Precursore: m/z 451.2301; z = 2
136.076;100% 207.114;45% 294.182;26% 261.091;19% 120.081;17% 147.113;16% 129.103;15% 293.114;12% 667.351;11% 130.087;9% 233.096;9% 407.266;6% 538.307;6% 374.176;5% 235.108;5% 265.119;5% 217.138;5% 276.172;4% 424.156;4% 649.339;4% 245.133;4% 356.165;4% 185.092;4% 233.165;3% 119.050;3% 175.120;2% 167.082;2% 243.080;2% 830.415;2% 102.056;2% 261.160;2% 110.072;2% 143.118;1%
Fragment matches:
- y1 +K, 147.113
- y2 +F, 294.182
- y3 +L, 407.266
- y4 +M, 538.307
- y5 +E, 667.351
- y6 +Y, 830.415
- b2 +AY, 235.108
- y1-H2O, 129.103
- y1-NH3, 130.087
- y2-H2O, 276.172
- y5-H2O, 649.339
- a2, 207.114
- ML-CO internal, 217.138
- EM-CO internal, 233.096
- LF-CO internal, 233.165
- EM-H2O internal, 243.080
- ML internal, 245.133
- EM internal, 261.091
- LF internal, 261.160
- YE-CO internal, 265.119
- YE internal, 293.114
- EML-H2O internal, 356.165
- EML internal, 374.176
- YEM internal, 424.156
- imm E, 102.056
- imm F, 120.081
- imm Y, 136.076
Peptide matches: {"AYEMLFK": 0.98}
Modifications: none; Chemical formula: C43H64N8O11S; Calculated mass: 900.4415 Da; Precursor mass error: +4.6 ppm; Cleavages seen: 6 of 6; Measured neutral mass: 900.446 Da; Order not shown by the fragments: none

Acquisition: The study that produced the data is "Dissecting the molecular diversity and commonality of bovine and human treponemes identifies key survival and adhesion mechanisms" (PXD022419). The sample: material: cell pellet. Enzymatic digestion was performed using trypsin. The data come from Q Exactive.